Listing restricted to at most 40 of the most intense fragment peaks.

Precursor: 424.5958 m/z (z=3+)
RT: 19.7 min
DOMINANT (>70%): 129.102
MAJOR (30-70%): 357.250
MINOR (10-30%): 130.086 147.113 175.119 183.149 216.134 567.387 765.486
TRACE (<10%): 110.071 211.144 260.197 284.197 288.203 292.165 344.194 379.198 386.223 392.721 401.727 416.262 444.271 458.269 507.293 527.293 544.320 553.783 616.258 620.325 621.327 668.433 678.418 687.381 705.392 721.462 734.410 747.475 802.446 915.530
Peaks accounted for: 147.113 y1 +K | 260.197 y2 +I | 357.250 y3 +P | 567.387 y5 +PI | 284.197 y5(2+) | 668.433 y6 +T | 765.486 y7 +P | 216.134 b2 +SK | 379.198 b3 +Y | 507.293 b4 +K | 705.392 b6 +PT | 802.446 b7 +P | 401.727 b7(2+) | 915.530 b8 +I | 458.269 b8(2+) | 129.102 y1-18 | 130.086 y1-17 | 747.475 y7-18 | 687.381 b6-18 | 344.194 b6-18(2+) | 392.721 b7-18(2+) | 183.149 internal PI-28 | 211.144 internal PI | 292.165 internal KY
Best match: SKYKPTPIPIK (99%)
Mods: none
Theoretical neutral mass: 1270.7649 Da
Precursor error: +0.5 ppm
Share of listed intensity explained: 81%
Cleavages seen: 9 of 10
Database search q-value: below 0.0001
Protein: Desmoglein-2 (DSG2, Q14126)
Measured neutral mass: 1270.766 Da
Stretches of unproven order: S1-K2

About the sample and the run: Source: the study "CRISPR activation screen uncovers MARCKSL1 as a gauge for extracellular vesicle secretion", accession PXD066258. Source species: Homo sapiens. The proteins underwent trypsin digestion. The spectra were recorded with HCD fragmentation.